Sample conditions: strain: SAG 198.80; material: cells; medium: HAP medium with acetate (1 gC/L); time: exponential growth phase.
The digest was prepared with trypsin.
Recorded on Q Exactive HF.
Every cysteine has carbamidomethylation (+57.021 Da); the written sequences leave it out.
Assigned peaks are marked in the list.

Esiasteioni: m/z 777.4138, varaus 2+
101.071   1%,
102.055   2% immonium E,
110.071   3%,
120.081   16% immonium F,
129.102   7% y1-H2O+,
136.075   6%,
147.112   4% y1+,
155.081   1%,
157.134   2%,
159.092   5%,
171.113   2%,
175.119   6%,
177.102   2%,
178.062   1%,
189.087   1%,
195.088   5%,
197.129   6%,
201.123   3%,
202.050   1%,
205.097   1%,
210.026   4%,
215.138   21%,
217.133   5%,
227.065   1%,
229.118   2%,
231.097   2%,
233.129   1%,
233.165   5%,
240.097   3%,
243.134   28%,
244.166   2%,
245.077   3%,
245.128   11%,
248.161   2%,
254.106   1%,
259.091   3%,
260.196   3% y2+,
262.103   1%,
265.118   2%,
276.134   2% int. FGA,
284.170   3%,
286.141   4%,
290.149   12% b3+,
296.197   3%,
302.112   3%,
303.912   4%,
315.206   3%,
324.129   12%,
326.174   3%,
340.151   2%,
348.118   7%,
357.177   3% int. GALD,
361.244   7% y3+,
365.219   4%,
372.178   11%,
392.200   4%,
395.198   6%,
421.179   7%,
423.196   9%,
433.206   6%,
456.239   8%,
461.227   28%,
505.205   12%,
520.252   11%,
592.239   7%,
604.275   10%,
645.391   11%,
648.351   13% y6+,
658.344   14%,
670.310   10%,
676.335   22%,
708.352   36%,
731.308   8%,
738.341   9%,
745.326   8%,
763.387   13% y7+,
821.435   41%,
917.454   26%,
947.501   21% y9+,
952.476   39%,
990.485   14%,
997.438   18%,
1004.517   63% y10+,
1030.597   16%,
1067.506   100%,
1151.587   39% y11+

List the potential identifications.
1. AAFLFGALDETGTLK (prob. 99%)

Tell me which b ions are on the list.
b3.

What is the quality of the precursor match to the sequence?
The mass error is -0.4 ppm, as the calculated m/z is 777.4141.

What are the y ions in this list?
y1, y2, y3, y6, y7, y9, y10 and y11.

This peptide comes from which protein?
RNA-dependent RNA polymerase (PPAR00522_LOCUS19458, A0A7S0VFF8, Polytomella parva), residues 776 to 790; the same sequence is also encoded elsewhere (other genes: 3).